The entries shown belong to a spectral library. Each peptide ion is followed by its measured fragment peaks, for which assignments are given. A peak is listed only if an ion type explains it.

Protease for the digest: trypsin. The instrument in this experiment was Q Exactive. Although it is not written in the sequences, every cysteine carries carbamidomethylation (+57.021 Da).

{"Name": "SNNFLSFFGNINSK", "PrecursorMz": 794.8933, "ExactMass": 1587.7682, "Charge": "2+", "mzs": [120.081,129.103,130.087,147.113,184.072,185.056,202.083,228.135,229.093,234.124,234.145,262.119,285.157,299.099,316.126,331.163,348.189,435.200,461.274,463.194,575.317,632.340,779.406,926.475,1013.505,1126.590], "intensities": [51,26,11,25,11,9,61,8,32,22,32,9,10,15,39,12,41,13,13,25,10,46,57,42,100,53], "assignment": ["F immonium","y1-18","y1-17","y1","b2-18","b2-17","b2","internal NI","internal NN","internal NF-28","y2","internal NF","internal GNI","b3-17","b3","y3-17","y3","a4","y4","b4","y5","y6","y7","y8","y9","y10"]}
Certainty: confident, 99%